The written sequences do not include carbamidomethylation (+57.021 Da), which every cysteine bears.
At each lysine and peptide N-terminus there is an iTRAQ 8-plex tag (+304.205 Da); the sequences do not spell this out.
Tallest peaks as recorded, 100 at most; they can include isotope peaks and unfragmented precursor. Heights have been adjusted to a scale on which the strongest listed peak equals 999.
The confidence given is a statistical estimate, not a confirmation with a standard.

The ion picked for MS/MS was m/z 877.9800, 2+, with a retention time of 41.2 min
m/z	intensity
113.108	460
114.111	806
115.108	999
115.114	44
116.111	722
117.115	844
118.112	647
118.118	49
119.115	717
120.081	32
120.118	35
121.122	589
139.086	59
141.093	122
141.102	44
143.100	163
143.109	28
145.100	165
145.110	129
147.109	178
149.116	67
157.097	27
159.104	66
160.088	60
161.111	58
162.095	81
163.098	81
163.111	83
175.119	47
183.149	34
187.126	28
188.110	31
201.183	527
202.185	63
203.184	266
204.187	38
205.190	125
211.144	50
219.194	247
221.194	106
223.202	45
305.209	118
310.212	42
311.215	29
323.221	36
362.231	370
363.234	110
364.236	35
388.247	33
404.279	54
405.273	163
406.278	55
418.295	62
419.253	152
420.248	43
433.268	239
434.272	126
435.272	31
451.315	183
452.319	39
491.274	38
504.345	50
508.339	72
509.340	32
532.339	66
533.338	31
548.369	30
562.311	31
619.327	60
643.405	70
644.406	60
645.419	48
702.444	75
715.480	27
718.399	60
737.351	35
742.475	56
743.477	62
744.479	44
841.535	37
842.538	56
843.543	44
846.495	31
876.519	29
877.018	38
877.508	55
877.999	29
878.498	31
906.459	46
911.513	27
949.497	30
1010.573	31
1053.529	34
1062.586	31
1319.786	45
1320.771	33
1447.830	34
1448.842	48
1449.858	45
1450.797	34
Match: GQ(deam)AGVMGFPGPK
Assignment confidence: 90%
Calculated monoisotopic mass: 1753.9647 Da
Explained intensity: 57%
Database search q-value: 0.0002
From protein: Collagen alpha-1(I) chain (COL1A1, P02452)
Taxon: Homo sapiens
Order not shown by the fragments: M6-G7, P9-G10
Marked peaks: 451.315 y1, 548.369 y2, 702.444 y4, 362.231 b1, 491.274 b2, 562.311 b3, 619.327 b4, 718.399 b5, 906.459 b7, 1053.529 b8, 305.209 whole tag, 113.108 reporter ion, 114.111 reporter ion, 115.108 reporter ion, 115.114 reporter ion, 116.111 reporter ion, 117.115 reporter ion, 118.112 reporter ion, 118.118 reporter ion, 119.115 reporter ion, 120.118 reporter ion, 121.122 reporter ion, 363.234 b1 isotope, 364.236 b1 2nd isotope, 452.319 y1 isotope

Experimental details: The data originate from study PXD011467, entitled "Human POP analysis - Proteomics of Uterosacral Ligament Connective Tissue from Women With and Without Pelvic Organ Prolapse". Sample species: Homo sapiens. Conditions of this sample: material: uterosacral ligament connective tissue. Proteolytic enzyme: trypsin. Instrument for these spectra: Q Exactive.